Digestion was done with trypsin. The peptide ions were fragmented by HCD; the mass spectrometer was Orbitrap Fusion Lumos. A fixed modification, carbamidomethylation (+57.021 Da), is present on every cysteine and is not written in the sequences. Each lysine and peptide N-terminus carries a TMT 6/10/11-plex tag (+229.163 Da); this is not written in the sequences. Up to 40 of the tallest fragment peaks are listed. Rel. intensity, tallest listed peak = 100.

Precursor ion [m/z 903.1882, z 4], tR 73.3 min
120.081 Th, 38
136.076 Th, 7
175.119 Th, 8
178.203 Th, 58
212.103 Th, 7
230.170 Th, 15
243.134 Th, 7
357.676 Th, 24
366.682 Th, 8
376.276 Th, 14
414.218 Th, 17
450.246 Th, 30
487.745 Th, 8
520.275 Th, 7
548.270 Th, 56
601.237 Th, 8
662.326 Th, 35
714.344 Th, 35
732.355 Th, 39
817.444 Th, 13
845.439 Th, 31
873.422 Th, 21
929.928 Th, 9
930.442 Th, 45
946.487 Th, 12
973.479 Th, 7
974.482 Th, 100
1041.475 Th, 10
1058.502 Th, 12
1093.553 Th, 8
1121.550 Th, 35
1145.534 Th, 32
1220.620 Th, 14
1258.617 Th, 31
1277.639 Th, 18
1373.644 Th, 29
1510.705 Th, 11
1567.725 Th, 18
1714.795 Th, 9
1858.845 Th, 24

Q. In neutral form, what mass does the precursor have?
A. The calculation (m/z − 1.00728) × 4 returns 3608.724 Da.

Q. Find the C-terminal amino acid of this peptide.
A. Arginine, symbol R.

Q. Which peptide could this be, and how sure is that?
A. ASCPSLEFVGLM[+15.9949]TIGSFGHDLSQGPNPDFQR
Chance of being right: 99%

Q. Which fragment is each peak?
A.
175.12 y1
450.25 y3
662.33 y5
873.42 y7
930.44 y8
1058.50 y9
1145.53 y10
1258.62 y11
1373.64 y12
1510.71 y13
1567.73 y14
1714.80 y15
1858.85 y17
929.93 y17^2+
548.27 b3
732.36 b5
845.44 b6
974.48 b7
1121.55 b8
1220.62 b9
1277.64 b10
1041.48 y9-NH3
714.34 b5-H2O
520.28 a3
817.44 a6
946.49 a7
1093.55 a8
212.10 int PN
243.13 int LE
120.08 Imm-F
230.17 cleaved tag

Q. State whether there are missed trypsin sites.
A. No.

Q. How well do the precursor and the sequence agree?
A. Theory gives m/z 903.1880; the error is then +0.2 ppm.

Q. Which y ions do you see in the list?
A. y1, y3, y5, y7, y8, y9, y10, y11, y12, y13, y14, y15 and y17.

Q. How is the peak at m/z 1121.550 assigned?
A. The peak at m/z 1121.550 is assigned to b8, which represents the first 8 residues (ASCPSLEF), charge 1+.